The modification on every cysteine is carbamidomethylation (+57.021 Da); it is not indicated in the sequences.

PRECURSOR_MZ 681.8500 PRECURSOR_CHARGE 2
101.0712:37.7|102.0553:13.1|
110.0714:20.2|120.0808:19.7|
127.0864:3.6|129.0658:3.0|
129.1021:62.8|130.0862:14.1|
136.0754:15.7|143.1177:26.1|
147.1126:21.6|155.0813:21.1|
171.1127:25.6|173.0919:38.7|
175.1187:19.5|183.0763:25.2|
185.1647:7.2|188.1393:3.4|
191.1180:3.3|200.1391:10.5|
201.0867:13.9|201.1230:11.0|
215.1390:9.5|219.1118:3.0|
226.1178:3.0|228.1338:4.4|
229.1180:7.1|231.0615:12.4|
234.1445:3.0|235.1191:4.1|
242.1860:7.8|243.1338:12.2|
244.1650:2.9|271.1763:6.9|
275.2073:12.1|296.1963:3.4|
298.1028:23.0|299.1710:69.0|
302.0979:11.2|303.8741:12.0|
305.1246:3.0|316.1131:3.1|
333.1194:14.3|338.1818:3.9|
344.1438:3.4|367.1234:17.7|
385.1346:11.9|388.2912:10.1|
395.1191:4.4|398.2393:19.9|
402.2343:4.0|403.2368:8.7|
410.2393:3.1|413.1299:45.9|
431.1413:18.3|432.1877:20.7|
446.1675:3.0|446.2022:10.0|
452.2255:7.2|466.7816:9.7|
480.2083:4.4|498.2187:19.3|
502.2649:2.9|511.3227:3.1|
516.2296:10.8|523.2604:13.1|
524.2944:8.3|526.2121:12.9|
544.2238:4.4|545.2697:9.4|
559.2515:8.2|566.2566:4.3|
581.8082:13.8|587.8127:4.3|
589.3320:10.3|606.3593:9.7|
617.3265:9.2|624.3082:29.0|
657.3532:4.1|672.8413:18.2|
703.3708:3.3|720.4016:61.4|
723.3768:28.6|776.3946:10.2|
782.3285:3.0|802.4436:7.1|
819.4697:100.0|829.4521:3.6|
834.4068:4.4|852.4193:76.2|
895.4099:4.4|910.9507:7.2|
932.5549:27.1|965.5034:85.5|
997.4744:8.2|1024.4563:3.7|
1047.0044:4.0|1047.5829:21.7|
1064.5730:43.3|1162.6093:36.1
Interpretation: EADDIVNW[+31.9898]LKK (prob. 90%)
Elemental formula: C60H95N15O21
Monoisotopic mass: 1361.6827 Da
Explained intensity: 46%
Protein's organism: Homo sapiens
Peak annotations: 102.0553 (a1); 129.1021 (y1-H2O); 130.0862 (y1-NH3); 147.1126 (y1); 173.0919 (a2); 183.0763 (b2-H2O); 201.0867 (b2); 275.2073 (y2); 298.1028 (b3-H2O); 302.0979 (int(ADD)); 316.1131 (b3); 344.1438 (int(DDI)); 388.2912 (y3); 410.2393 (y6²⁺); 413.1299 (b4-H2O); 431.1413 (b4); 432.1877 (int(VNW[+31.9898])); 446.2022 (int(NW[+31.9898]L)); 466.7816 (y7²⁺); 516.2296 (a5); 524.2944 (y8²⁺); 526.2121 (b5-H2O); 544.2238 (b5); 545.2697 (int(IVNW[+31.9898])); 581.8082 (y9²⁺); 589.3320 (y4-NH3); 606.3593 (y4); 617.3265 (y10²⁺); 672.8413 (precursor-H2O²⁺); 703.3708 (y5-NH3); 720.4016 (y5); 802.4436 (y6-NH3); 819.4697 (y6); 932.5549 (y7); 1047.5829 (y8); 1162.6093 (y9)

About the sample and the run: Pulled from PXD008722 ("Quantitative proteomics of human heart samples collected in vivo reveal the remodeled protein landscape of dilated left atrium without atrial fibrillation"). The sample was sourced from Homo sapiens. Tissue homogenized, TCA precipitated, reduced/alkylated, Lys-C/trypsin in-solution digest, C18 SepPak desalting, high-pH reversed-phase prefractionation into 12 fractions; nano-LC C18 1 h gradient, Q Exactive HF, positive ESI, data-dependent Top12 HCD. Sample conditions: material: right atrium biopsy; clinical group: mitral valve regurgitation; fraction: 8. Protease: trypsin. Fragment ions were generated by HCD.